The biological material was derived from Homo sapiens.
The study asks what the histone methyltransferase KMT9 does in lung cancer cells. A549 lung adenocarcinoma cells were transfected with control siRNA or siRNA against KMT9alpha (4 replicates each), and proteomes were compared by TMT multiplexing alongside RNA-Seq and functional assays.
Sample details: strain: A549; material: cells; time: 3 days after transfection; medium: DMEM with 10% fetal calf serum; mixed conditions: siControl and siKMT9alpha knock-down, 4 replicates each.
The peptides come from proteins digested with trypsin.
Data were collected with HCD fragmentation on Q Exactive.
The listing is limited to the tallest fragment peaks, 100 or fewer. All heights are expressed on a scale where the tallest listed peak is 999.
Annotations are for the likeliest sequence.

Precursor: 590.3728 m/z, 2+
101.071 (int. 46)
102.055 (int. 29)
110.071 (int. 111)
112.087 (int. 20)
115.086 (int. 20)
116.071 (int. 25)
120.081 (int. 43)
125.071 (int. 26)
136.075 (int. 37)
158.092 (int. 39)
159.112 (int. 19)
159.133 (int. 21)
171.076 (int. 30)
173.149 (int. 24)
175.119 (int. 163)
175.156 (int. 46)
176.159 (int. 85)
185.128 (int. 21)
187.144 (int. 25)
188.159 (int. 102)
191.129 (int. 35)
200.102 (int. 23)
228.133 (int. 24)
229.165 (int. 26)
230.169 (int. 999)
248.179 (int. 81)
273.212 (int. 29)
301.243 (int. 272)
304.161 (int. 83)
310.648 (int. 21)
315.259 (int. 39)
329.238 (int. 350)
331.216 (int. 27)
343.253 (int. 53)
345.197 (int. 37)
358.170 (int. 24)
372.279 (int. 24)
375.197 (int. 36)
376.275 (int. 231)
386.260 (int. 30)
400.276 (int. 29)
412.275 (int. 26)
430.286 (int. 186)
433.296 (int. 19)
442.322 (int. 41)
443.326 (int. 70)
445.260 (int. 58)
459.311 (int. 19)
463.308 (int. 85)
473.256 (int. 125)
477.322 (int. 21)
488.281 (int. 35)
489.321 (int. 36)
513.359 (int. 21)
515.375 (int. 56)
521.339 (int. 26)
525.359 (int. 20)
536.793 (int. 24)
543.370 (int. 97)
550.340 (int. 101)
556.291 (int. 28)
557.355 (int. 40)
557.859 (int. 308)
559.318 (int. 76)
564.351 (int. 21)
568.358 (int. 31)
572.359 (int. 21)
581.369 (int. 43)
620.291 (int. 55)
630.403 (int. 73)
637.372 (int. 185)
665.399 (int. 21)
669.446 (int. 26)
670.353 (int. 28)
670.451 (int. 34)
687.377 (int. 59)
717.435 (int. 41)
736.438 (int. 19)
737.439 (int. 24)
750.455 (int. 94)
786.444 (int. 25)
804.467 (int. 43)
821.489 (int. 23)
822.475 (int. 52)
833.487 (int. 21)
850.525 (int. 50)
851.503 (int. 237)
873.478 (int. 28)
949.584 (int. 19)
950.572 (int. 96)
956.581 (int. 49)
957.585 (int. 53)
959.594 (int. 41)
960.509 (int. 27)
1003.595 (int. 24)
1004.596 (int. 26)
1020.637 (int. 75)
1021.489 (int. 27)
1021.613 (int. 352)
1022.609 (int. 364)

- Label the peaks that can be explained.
  230.17 whole tag, 301.24 a1, 329.24 b1, 376.28 y1, 412.28 b2-H2O, 430.29 b2, 463.31 y2, 515.38 a3, 525.36 b3-H2O, 543.37 b3, 550.34 y3, 581.37 p-H2O^2, 630.40 b4, 637.37 y4, 717.44 b5, 750.46 y5, 804.47 b6, 833.49 y6-H2O, 851.50 y6

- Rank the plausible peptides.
  [TMT6plex]-VTLSSSK[TMT6plex]
Match probability: 99%